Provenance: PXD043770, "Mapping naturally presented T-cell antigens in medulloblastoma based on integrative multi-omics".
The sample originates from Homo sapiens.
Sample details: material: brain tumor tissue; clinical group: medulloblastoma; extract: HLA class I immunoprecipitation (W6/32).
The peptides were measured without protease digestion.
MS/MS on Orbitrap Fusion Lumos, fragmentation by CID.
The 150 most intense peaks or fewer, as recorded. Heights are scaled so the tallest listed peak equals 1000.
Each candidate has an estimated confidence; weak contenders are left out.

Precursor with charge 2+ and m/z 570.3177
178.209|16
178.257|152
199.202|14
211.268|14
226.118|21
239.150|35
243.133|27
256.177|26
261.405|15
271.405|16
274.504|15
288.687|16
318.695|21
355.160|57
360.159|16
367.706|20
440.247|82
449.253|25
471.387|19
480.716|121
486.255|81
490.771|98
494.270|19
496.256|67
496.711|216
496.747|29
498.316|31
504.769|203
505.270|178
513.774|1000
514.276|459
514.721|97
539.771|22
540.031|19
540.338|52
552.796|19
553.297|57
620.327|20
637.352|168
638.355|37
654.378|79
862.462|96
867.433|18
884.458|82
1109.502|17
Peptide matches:
- VRQRNPQEL - high
Matched intensity: 34%; Bonds covered: 5 of 8; Protein match: Ras and Rab interactor 2 (RIN2, Q8WYP3); Location: 631-639; Measured neutral mass: 1138.621 Da; Order taken from the database: V1-R2, Q3-R4, P6-Q7
Assignments:
m/z 486.255: y4
m/z 884.458: y7 +QRN
m/z 256.177: b2 +VR
m/z 540.338: b4 +QR
m/z 654.378: b5 +N
m/z 440.247: b7 2+ +PQ
m/z 504.769: b8 2+ +E
m/z 243.133: y2-H2O
m/z 867.433: y7-NH3
m/z 239.150: b2-NH3
m/z 637.352: b5-NH3
m/z 367.706: b6-NH3 2+
m/z 862.462: b7-NH3
m/z 496.256: b8-NH3 2+
m/z 355.160: internal-PQE
m/z 505.270: b8 2+ isotope
m/z 638.355: b5-NH3 isotope